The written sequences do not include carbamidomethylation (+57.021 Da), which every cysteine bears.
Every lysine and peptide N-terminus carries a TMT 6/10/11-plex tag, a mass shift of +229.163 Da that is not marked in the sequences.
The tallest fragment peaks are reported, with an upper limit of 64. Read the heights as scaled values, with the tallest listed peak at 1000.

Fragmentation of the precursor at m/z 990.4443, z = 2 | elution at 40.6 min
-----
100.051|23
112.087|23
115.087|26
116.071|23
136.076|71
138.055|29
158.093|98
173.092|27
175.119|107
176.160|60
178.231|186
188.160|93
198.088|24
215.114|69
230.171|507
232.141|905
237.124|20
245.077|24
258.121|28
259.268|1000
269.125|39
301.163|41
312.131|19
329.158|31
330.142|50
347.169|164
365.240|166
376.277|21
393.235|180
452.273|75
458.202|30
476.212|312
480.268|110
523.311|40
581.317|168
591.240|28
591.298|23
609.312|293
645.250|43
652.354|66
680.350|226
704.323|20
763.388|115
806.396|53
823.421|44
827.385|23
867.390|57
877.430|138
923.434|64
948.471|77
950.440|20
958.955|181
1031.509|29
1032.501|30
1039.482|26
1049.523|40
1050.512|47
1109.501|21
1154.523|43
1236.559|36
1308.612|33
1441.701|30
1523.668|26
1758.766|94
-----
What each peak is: imm R-NH3 112.087, imm Y 136.076, y1-NH3 158.093, int AT 173.092, y1 175.119, y2-NH3 215.114, intact tag 230.171, y2 232.141, int DE 245.077, y3-H2O 329.158, y3-NH3 330.142, y3 347.169, a1 365.240, b1 393.235, a2 452.273, y4-H2O 458.202, y4 476.212, b2 480.268, a3 581.317, y5 591.240, b3-H2O 591.298, b3 609.312, a4 652.354, b4 680.350, y6 704.323, b5-CH4SO 763.388, b5 827.385, y7 867.390, b6-CH4SO 877.430, b7-CH4SO 948.471, y9 1039.482, y11-CH4SO 1236.559, y14-CH4SO 1523.668
Likeliest peptide: YSEAM[Oxidation]NATYLDEN[Deamidated]GR [99%]
Mods: oxidation on M5 and deamidation on N13; Error: -2.1 ppm; Matched intensity: 64%; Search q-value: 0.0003; Source protein: Proline--tRNA ligase (proS, O31755); Organism: Bacillus subtilis

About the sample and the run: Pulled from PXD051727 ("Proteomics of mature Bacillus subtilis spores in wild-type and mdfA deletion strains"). Sample species: Bacillus subtilis PY79. Sample conditions: strain: PY79; material: mature spores; extract: high pH reversed-phase peptide fraction; fraction: 1. Digestion of the proteins employed trypsin. The peptides were measured on Orbitrap Fusion.